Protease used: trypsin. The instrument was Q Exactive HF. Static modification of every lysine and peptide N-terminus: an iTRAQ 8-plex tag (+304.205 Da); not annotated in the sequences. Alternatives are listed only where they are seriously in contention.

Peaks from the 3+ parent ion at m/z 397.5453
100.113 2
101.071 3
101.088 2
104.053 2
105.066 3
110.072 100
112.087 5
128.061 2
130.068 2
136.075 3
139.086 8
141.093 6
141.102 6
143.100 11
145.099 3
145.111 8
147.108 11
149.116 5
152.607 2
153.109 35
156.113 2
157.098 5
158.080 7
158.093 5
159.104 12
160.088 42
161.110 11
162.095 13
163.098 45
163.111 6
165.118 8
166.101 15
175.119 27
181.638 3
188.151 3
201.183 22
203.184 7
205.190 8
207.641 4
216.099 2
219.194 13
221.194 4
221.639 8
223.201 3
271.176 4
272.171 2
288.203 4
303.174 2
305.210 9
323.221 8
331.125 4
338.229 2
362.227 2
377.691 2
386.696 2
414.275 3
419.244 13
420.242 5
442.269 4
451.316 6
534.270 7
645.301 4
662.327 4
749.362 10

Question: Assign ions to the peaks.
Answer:
m/z 175.119: y1 +R
m/z 288.203: y2 +L
m/z 419.244: y3 +M
m/z 534.270: y4 +D
m/z 662.327: y5 +Q
m/z 749.362: y6 +S
m/z 442.269: b1 +H
m/z 221.639: b1^2+
m/z 386.696: b4^2+ +SQD
m/z 158.093: y1-NH3
m/z 271.176: y2-NH3
m/z 645.301: y5-NH3
m/z 377.691: b4-H2O^2+
m/z 414.275: a1
m/z 331.125: internal-SQD
m/z 101.071: immonium Q
m/z 104.053: immonium M
m/z 110.072: immonium H
m/z 112.087: immonium R-NH3
m/z 305.210: whole tag

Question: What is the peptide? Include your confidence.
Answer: HSQDMLR (confidence 0.99)